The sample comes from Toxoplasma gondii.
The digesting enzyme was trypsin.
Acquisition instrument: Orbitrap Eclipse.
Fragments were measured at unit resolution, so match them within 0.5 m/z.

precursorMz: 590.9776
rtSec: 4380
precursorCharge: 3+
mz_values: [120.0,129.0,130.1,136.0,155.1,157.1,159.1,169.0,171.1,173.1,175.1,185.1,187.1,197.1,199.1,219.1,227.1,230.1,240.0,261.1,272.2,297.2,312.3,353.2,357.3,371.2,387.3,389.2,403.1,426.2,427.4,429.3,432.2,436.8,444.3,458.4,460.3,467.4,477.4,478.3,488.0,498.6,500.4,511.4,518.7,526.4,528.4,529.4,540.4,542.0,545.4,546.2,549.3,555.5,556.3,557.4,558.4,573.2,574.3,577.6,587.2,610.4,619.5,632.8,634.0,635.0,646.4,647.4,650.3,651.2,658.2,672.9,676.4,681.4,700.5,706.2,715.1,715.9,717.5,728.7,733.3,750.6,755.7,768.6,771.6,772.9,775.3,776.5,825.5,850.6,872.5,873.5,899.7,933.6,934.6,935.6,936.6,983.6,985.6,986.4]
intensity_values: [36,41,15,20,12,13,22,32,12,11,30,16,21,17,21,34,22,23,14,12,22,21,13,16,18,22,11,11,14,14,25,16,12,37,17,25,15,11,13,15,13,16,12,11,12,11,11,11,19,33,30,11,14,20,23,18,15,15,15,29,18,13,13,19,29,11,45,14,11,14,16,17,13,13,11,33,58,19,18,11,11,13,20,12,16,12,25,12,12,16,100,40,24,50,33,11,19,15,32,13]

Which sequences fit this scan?
AGTLWEKLPETSWPR
Reliability: very high, 99%

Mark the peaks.
175.1 = y1, 272.2 = y2, 458.4 = y3, 545.4 = y4, 646.4 = y5, 775.3 = y6, 872.5 = y7, 436.8 = y7^2, 985.6 = y8, 715.1 = y11^2, 771.6 = y12^2, 850.6 = y14^2, 129.0 = b2, 899.7 = b8, 750.6 = b13^2, 159.1 = imm W, 546.2 = y4 13C, 647.4 = y5 13C, 776.5 = y6 13C, 873.5 = y7 13C, 986.4 = y8 13C